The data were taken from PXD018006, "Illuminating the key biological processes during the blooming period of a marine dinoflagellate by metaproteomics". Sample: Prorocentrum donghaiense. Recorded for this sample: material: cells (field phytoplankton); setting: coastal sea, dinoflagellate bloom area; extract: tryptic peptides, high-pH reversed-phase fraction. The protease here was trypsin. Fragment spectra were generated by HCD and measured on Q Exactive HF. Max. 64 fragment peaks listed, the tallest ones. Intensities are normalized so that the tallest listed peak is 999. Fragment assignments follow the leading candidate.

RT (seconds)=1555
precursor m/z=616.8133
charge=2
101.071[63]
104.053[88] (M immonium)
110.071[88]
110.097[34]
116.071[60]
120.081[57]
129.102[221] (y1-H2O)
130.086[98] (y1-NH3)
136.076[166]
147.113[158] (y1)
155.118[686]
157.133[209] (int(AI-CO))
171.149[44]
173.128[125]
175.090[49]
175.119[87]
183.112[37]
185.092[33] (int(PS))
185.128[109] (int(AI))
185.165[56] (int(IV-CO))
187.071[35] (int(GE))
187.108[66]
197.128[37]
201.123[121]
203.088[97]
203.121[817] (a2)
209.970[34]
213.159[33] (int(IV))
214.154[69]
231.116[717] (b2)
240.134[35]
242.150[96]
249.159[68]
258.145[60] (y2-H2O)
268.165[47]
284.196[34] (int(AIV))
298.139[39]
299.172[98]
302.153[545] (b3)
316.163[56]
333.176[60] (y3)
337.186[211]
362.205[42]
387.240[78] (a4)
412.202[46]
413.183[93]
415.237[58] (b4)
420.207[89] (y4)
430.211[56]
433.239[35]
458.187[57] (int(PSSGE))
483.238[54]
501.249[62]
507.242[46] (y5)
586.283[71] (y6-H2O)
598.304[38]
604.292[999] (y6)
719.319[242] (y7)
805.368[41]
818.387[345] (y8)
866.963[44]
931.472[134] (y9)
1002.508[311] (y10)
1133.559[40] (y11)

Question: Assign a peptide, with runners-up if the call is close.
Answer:
1. VMAIVDPSSGEK [very high, 99%]

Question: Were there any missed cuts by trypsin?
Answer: There are none.

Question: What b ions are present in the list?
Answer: b2, b3 and b4.

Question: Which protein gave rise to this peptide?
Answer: Uncharacterized protein (PCOR1329_LOCUS21781, A0ABN9RLA2, Prorocentrum cordatum), residues 370 to 381.